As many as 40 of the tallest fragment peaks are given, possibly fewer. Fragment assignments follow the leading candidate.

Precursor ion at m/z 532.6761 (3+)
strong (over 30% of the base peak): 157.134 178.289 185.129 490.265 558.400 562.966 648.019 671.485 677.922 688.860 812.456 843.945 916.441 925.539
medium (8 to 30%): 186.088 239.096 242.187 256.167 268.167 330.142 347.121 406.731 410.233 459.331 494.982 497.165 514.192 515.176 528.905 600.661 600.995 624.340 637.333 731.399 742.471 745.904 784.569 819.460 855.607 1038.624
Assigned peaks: 459.331 [y4] | 558.400 [y5 +V] | 671.485 [y6 +L] | 784.569 [y7 +L] | 855.607 [y8 +A] | 677.922 [y12^2] | 494.982 [y13^3 +K] | 242.187 [b2 +LK] | 812.456 [b7] | 406.731 [b7^2] | 925.539 [b8 +L] | 1038.624 [b9 +L]
Leading candidate: LKENLE[+14.0157]ALLVALKK - 20% / LKE[+14.0157]NLEALLVALKK - 15%
Same sequence; the site is what is uncertain.
Observed mass: 1595.006 Da

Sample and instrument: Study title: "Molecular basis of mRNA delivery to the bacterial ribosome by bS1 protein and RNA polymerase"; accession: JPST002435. In terms of species, the sample is from Escherichia coli. Conditions of this sample: fraction: peptide SEC fraction 8. Enzyme: trypsin. Tandem mass spectra were obtained on Orbitrap Fusion Lumos by means of HCD fragmentation.